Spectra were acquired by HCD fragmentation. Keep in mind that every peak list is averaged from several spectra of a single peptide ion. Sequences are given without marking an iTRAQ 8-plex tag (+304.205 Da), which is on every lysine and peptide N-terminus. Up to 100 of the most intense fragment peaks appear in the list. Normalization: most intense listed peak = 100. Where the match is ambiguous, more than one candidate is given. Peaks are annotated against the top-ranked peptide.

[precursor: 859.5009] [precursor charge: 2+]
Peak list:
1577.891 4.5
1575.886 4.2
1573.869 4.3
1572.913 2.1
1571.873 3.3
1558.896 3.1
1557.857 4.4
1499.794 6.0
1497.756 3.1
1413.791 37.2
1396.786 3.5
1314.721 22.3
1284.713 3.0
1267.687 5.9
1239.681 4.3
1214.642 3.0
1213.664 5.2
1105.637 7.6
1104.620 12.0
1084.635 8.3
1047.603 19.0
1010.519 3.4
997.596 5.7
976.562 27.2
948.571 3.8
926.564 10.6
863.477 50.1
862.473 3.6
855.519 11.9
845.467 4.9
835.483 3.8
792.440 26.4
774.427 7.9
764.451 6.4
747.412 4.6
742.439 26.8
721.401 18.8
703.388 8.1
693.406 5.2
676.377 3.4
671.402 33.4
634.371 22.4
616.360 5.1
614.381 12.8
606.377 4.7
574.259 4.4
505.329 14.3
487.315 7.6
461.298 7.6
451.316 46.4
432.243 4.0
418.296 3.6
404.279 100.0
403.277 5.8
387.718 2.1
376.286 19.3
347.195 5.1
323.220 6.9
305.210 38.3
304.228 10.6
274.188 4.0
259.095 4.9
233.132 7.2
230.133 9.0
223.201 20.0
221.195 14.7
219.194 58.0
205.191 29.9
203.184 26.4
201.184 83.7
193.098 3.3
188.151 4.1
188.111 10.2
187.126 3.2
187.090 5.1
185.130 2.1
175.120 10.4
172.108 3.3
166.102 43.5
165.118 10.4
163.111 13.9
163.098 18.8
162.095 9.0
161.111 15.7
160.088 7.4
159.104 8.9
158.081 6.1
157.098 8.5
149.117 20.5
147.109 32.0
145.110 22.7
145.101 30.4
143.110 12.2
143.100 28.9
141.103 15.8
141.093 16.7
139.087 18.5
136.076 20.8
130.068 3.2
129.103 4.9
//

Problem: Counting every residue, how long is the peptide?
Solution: Number of residues: 11.

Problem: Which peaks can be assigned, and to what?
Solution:
451.316,y1
614.381,y2
671.402,y3
742.439,y4
855.519,y5
926.564,y6
997.596,y7
1084.635,y8
1213.664,y9
1314.721,y10
404.279,b1
505.329,b2
634.371,b3
721.401,b4
792.440,b5
863.477,b6
976.562,b7
1047.603,b8
1104.620,b9
1267.687,b10
487.315,b2-H2O
616.360,b3-H2O
703.388,b4-H2O
774.427,b5-H2O
845.467,b6-H2O
376.286,a1
606.377,a3
693.406,a4
764.451,a5
835.483,a6
948.571,a7
1239.681,a10
136.076,immonium Y
305.210,whole tag
1105.637,b9 isotope

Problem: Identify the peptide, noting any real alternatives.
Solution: VTESAALAGYK
P(correct): 99%
Also possible: none close

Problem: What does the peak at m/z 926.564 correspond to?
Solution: m/z 926.564 is assigned as y6, that is, the last 6 residues (ALAGYK), charge 1+.

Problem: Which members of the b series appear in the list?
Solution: b1, b2, b3, b4, b5, b6, b7, b8, b9 and b10.

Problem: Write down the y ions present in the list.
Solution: y1, y2, y3, y4, y5, y6, y7, y8, y9 and y10.

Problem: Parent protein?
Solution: Fructose-1,6-bisphosphatase 1 class 2 (glpX, P0A9C9), residues 12 to 22.